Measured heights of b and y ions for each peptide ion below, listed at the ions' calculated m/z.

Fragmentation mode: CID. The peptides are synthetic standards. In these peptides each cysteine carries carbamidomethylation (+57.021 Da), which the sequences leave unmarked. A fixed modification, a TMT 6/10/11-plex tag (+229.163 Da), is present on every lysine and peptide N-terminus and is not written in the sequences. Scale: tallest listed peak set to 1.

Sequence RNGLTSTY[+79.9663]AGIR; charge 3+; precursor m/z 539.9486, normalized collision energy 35
173.12 (0.010) <y3++>
175.12 (0.240) <y1+>
193.64 (0.040) <b1++>
208.63 (0.010) <y4++>
250.66 (0.060) <b2++>
279.17 (0.110) <b3++>
288.20 (0.200) <y2+>
330.15 (0.240) <y5++>
335.71 (0.210) <b4++>
345.22 (0.180) <y3+>
380.67 (0.090) <y6++>
386.27 (0.650) <b1+>
416.26 (0.200) <y4+>
424.19 (0.120) <y7++>
429.75 (0.230) <b6++>
474.71 (0.040) <y8++>
480.28 (0.190) <b7++>
500.31 (0.100) <b2+>
531.26 (0.610) <y9++>
557.34 (0.050) <b3+>
559.77 (0.040) <y10++>
601.79 (0.180) <b8++>
616.79 (0.040) <y11++>
637.31 (0.270) <b9++>
659.29 (0.170) <y5+>
665.82 (1.000) <b10++>
670.42 (0.080) <b4+>
722.36 (0.500) <b11++>
760.34 (0.220) <y6+>
771.47 (0.070) <b5+>
847.37 (0.280) <y7+>
948.42 (0.120) <y8+>
1061.50 (0.020) <y9+>
1118.52 (0.020) <y10+>

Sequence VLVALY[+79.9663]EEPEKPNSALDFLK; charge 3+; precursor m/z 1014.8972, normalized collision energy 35
329.24 (0.160) <b1+>
376.28 (0.360) <y1+>
442.32 (0.350) <b2+>
468.29 (0.010) <y6++>
489.36 (0.130) <y2+>
511.81 (0.020) <y7++>
541.39 (0.420) <b3+>
568.83 (0.010) <y8++>
612.43 (0.310) <b4+>
617.36 (0.020) <y9++>
636.43 (0.670) <y3+>
725.51 (0.280) <b5+>
751.46 (0.160) <y4+>
795.98 (0.390) <y10++>
860.51 (0.090) <y11++>
864.54 (0.190) <y5+>
905.49 (0.910) <b11++>
909.03 (1.000) <y12++>
935.58 (0.210) <y6+>
954.02 (0.200) <b12++>
968.54 (0.390) <b6+>
973.55 (0.570) <y13++>
1022.61 (0.060) <y7+>
1038.07 (0.130) <y14++>
1054.56 (0.090) <b14++>
1097.58 (0.200) <b7+>
1136.65 (0.090) <y8+>
1146.62 (0.200) <b16++>
1159.59 (0.100) <y15++>
1204.13 (0.630) <b17++>
1216.13 (0.220) <y16++>
1226.63 (0.530) <b8+>
1233.70 (0.670) <y9+>
1251.65 (0.650) <y17++>
1277.67 (0.120) <b18++>
1301.18 (0.250) <y18++>
1323.68 (0.040) <b9+>
1334.21 (0.190) <b19++>
1357.73 (0.240) <y19++>
1452.72 (0.150) <b10+>
1590.96 (0.030) <y10+>
1809.98 (0.030) <b11+>
1817.06 (0.040) <y12+>

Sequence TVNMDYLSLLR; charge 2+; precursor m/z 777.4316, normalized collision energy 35
288.20 (0.020) <y2+>
331.22 (0.140) <b1+>
401.29 (0.020) <y3+>
430.29 (0.110) <b2+>
488.32 (0.060) <y4+>
544.33 (0.130) <b3+>
601.40 (0.050) <y5+>
675.37 (0.110) <b4+>
764.47 (0.980) <y6+>
790.40 (1.000) <b5+>
879.49 (0.100) <y7+>
953.46 (0.180) <b6+>
1010.53 (0.070) <y8+>
1066.54 (0.130) <b7+>
1124.58 (0.210) <y9+>
1153.58 (0.110) <b8+>
1223.65 (0.180) <y10+>
1266.66 (0.080) <b9+>
1379.74 (0.130) <b10+>

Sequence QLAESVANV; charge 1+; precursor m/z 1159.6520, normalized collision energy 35
358.23 (0.080) <b1+>
471.31 (0.140) <b2+>
542.35 (0.190) <b3+>
671.39 (0.490) <b4+>
758.42 (0.520) <b5+>
802.43 (0.010) <y8+>
857.49 (0.740) <b6+>
928.53 (1.000) <b7+>
1042.57 (0.710) <b8+>

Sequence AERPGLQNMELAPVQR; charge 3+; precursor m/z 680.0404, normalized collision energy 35
250.15 (0.010) <y4++>
293.68 (0.030) <b3++>
301.21 (0.030) <b1+>
303.18 (0.020) <y2+>
342.21 (0.010) <b4++>
370.72 (0.010) <b5++>
402.25 (0.030) <y3+>
427.26 (0.020) <b6++>
430.25 (0.070) <b2+>
491.29 (0.080) <b7++>
499.30 (0.260) <y4+>
548.31 (0.140) <b8++>
570.34 (0.240) <y5+>
586.35 (0.030) <b3+>
613.83 (0.190) <b9++>
683.42 (0.140) <y6+>
726.89 (0.050) <y13++>
734.89 (0.580) <b11++>
770.41 (1.000) <b12++>
804.94 (0.110) <y14++>
812.46 (0.180) <y7+>
818.94 (0.120) <b13++>
853.51 (0.020) <b6+>
868.47 (0.210) <b14++>
869.46 (0.110) <y15++>
932.50 (0.300) <b15++>
943.50 (0.330) <y8+>
981.57 (0.020) <b7+>
1057.55 (0.070) <y9+>
1095.61 (0.010) <b8+>
1185.60 (0.020) <y10+>
1355.69 (0.020) <b10+>
1452.76 (0.040) <y13+>
1468.78 (0.010) <b11+>
1539.82 (0.040) <b12+>

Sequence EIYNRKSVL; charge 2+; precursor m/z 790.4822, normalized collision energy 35
359.21 (0.210) <b1+>
453.26 (0.010) <b5++>
472.30 (0.140) <b2+>
473.31 (0.030) <y6++>
554.84 (0.130) <y7++>
611.38 (1.000) <y8++>
631.88 (0.140) <b6++>
635.36 (0.070) <b3+>
675.46 (0.700) <y4+>
724.93 (0.770) <b8++>
749.40 (0.090) <b4+>
831.56 (0.080) <y5+>
905.50 (0.090) <b5+>
945.60 (0.080) <y6+>
1108.67 (0.180) <y7+>
1221.75 (0.180) <y8+>
1349.79 (0.020) <b7+>

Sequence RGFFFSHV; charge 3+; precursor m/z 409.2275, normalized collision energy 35
255.15 (0.040) <y2+>
318.66 (0.010) <y5++>
342.18 (0.010) <y3+>
392.19 (0.030) <y6++>
443.29 (0.110) <b2+>
486.27 (0.820) <b6++>
489.25 (0.020) <y4+>
554.80 (1.000) <b7++>

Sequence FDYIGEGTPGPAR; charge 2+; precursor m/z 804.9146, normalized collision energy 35
343.21 (0.020) <y3+>
377.24 (0.130) <b1+>
400.23 (0.020) <y4+>
492.27 (1.000) <b2+>
497.28 (0.300) <y5+>
598.33 (0.050) <y6+>
655.35 (0.950) <y7+>
768.41 (0.310) <b4+>
784.39 (0.090) <y8+>
825.43 (0.110) <b5+>
841.42 (0.390) <y9+>
954.50 (0.680) <y10+>
1011.50 (0.100) <b7+>
1112.55 (0.450) <b8+>
1117.56 (1.000) <y11+>
1232.59 (0.270) <y12+>
1266.62 (0.070) <b10+>
1434.71 (0.090) <b12+>

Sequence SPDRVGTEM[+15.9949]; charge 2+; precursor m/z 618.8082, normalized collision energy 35
295.10 (0.030) <y2+>
317.20 (0.150) <b1+>
343.20 (0.040) <b4++>
392.73 (0.040) <b5++>
396.14 (0.010) <y3+>
412.18 (0.020) <y7++>
414.26 (0.030) <b2+>
421.24 (0.020) <b6++>
453.16 (0.040) <y4+>
460.71 (0.020) <y8++>
471.76 (0.110) <b7++>
529.28 (0.530) <b3+>
536.29 (1.000) <b8++>
552.23 (0.060) <y5+>
685.38 (0.050) <b4+>
708.33 (0.310) <y6+>
784.45 (0.020) <b5+>
823.36 (0.010) <y7+>
920.41 (0.200) <y8+>
942.52 (0.120) <b7+>
1071.56 (0.070) <b8+>

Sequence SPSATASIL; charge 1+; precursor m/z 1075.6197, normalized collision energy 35
317.20 (0.030) <b1+>
501.29 (0.080) <b3+>
572.32 (0.150) <b4+>
673.37 (0.230) <b5+>
744.41 (0.460) <b6+>
759.42 (0.170) <y8+>
831.44 (0.750) <b7+>
944.53 (1.000) <b8+>

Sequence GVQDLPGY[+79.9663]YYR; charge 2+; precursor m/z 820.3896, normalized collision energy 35
287.19 (0.030) <b1+>
338.18 (0.010) <y2+>
386.26 (0.060) <b2+>
501.25 (0.020) <y3+>
514.32 (0.080) <b3+>
629.35 (1.000) <b4+>
742.43 (0.290) <b5+>
744.28 (0.020) <y4+>
801.30 (0.080) <y5+>
839.48 (0.010) <b6+>
896.50 (0.020) <b7+>
898.35 (0.330) <y6+>
1011.43 (0.700) <y7+>
1126.46 (0.060) <y8+>
1139.53 (0.040) <b8+>
1302.60 (0.030) <b9+>
1353.59 (0.020) <y10+>
1465.66 (0.050) <b10+>

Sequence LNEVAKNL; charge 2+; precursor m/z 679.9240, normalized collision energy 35
343.25 (0.160) <b1+>
451.78 (0.010) <y6++>
457.30 (0.110) <b2+>
557.36 (0.590) <b6++>
586.34 (0.430) <b3+>
603.40 (0.170) <y3+>
614.38 (1.000) <b7++>
674.44 (0.200) <y4+>
685.41 (0.090) <b4+>
756.45 (0.130) <b5+>
773.51 (0.330) <y5+>
902.55 (0.090) <y6+>
1016.59 (0.360) <y7+>
1113.70 (0.010) <b6+>

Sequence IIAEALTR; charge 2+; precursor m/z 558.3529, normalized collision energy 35
175.12 (0.150) <y1+>
230.65 (0.570) <y4++>
276.17 (0.030) <y2+>
343.25 (0.640) <b1+>
389.25 (0.040) <y3+>
456.34 (0.330) <b2+>
460.29 (1.000) <y4+>
527.38 (0.330) <b3+>
589.33 (0.120) <y5+>
656.42 (0.950) <b4+>
660.37 (0.370) <y6+>
727.46 (0.540) <b5+>
773.45 (0.960) <y7+>
840.54 (0.490) <b6+>
941.59 (0.290) <b7+>